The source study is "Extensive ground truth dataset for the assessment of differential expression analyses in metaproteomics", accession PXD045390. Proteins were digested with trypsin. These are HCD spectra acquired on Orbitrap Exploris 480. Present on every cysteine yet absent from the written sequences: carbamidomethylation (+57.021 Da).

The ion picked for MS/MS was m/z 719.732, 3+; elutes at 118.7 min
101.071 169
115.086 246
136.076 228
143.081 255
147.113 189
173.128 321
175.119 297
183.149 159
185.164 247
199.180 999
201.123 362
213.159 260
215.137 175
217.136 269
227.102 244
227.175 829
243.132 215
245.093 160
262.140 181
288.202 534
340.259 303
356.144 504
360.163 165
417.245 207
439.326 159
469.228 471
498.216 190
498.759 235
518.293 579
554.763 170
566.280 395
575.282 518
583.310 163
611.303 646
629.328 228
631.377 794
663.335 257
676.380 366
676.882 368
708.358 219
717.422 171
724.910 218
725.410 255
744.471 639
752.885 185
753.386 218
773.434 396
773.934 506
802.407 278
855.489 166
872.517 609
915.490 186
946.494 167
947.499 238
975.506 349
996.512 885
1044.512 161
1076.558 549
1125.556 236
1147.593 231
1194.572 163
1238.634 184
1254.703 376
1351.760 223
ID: LIIVVDPM[+15.9949]LATGNSSIAAIDK - very strong, 99%
PTMs: oxidation on M8
Molecular formula: C95H165N23O31S
Calculated monoisotopic mass: 2156.1763 Da
Bonds covered: 9 of 20
Measured neutral mass: 2156.174 Da
Order taken from the database: V5-D6, P7-L9, G12-I19
Peak annotations:
* 147.113 = y1
* 199.180 = a2
* 227.175 = b2
* 262.140 = y2
* 340.259 = b3
* 439.326 = b4
* 752.885 = y15++
* 753.386 = y15++ isotope
* 975.506 = y10
* 1076.558 = y11
* 1147.593 = y12
Looks chimeric with: AAPEELPPPPADVQLLTEIR, charge 3, m/z 719.39; its peaks: b2 143.081, y1 175.119, y2 288.202, y3 417.245, b5 498.216, y4 518.293, b6 611.303, y5 631.377, b7 708.358, y7 872.517, y11 1254.703, y12 1351.760